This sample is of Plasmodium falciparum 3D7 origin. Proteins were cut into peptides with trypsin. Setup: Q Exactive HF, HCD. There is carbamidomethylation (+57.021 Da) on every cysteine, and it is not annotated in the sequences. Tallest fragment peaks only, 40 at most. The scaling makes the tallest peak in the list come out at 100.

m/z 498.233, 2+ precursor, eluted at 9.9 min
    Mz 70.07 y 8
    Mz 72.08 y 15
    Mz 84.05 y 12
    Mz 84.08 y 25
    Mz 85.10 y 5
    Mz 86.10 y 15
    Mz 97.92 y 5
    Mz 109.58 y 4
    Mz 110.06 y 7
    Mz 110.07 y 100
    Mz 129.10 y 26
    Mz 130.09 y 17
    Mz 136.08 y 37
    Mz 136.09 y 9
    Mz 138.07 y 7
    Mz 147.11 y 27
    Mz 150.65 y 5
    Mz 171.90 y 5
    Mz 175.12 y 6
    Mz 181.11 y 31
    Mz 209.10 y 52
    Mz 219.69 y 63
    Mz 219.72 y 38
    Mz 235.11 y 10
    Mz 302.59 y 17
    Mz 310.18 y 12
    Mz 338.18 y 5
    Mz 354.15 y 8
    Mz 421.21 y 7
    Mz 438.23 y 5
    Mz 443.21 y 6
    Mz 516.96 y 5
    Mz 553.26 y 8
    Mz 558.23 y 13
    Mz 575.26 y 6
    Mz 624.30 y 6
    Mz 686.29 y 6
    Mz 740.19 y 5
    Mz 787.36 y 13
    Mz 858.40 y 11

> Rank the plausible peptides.
HAYADQYK [99%]

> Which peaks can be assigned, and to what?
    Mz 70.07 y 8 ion unknown
    Mz 72.08 y 15 ion unknown
    Mz 84.05 y 12 ion Q-NH3 immonium
    Mz 84.08 y 25 ion K-NH3 immonium
    Mz 85.10 y 5 ion unknown
    Mz 86.10 y 15 ion unknown
    Mz 97.92 y 5 ion unknown
    Mz 109.58 y 4 ion unknown
    Mz 110.06 y 7 ion unknown
    Mz 110.07 y 100 ion H immonium
    Mz 129.10 y 26 ion y1-H2O
    Mz 130.09 y 17 ion y1-NH3
    Mz 136.08 y 37 ion Y immonium
    Mz 136.09 y 9 ion unknown
    Mz 138.07 y 7 ion unknown
    Mz 147.11 y 27 ion y1
    Mz 150.65 y 5 ion unknown
    Mz 171.90 y 5 ion unknown
    Mz 175.12 y 6 ion unknown
    Mz 181.11 y 31 ion a2
    Mz 209.10 y 52 ion b2
    Mz 219.69 y 63 ion unknown
    Mz 219.72 y 38 ion unknown
    Mz 235.11 y 10 ion int(AY)
    Mz 302.59 y 17 ion unknown
    Mz 310.18 y 12 ion y2
    Mz 338.18 y 5 ion unknown
    Mz 354.15 y 8 ion b3-H2O
    Mz 421.21 y 7 ion y3-NH3
    Mz 438.23 y 5 ion unknown
    Mz 443.21 y 6 ion b4
    Mz 516.96 y 5 ion unknown
    Mz 553.26 y 8 ion y4
    Mz 558.23 y 13 ion unknown
    Mz 575.26 y 6 ion unknown
    Mz 624.30 y 6 ion y5
    Mz 686.29 y 6 ion b6
    Mz 740.19 y 5 ion unknown
    Mz 787.36 y 13 ion y6
    Mz 858.40 y 11 ion y7